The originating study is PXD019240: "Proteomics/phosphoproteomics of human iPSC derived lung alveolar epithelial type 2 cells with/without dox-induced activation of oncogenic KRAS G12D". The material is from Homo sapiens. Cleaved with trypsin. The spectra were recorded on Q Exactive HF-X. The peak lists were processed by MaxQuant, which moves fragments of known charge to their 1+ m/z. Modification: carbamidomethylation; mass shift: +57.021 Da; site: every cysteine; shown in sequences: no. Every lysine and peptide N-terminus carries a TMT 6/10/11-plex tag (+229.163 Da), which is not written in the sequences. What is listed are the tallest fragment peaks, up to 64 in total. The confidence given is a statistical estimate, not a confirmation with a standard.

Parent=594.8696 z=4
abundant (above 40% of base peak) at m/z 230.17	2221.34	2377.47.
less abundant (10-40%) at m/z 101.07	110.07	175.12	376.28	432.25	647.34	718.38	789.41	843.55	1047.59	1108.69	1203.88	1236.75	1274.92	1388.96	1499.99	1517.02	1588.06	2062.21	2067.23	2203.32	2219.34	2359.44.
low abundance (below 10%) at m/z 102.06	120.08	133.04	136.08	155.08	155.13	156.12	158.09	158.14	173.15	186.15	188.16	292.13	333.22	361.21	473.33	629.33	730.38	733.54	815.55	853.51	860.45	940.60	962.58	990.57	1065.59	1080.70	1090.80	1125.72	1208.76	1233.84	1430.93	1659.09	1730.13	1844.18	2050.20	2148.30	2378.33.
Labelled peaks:
| m/z | ion |
|---|---|
| 376.28 | y1 |
| 733.54 | y2 |
| 1090.80 | y3 |
| 1203.88 | y4 |
| 1274.92 | y5 |
| 1388.96 | y6 |
| 1517.02 | y7 |
| 1588.06 | y8 |
| 1659.09 | y9 |
| 1730.13 | y10 |
| 1844.18 | y11 |
| 361.21 | b1 |
| 432.25 | b2 |
| 647.34 | b4 |
| 718.38 | b5 |
| 789.41 | b6 |
| 860.45 | b7 |
| 1499.99 | y7-NH3 |
| 629.33 | b4-H2O |
| 333.22 | a1 |
| 101.07 | imm(Q) |
| 230.17 | whole tag |
Hits:
1. MATNAAAQNAIKKK (99%)
Modifications: only the fixed ones; Error: -0.0 ppm; Intensity explained: 43%; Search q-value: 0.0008; From protein: Talin-1 (TLN1, Q9Y490); Location: 899-912; Species: Homo sapiens; Precursor neutral mass: 2375.449 Da; Order not shown by the fragments: none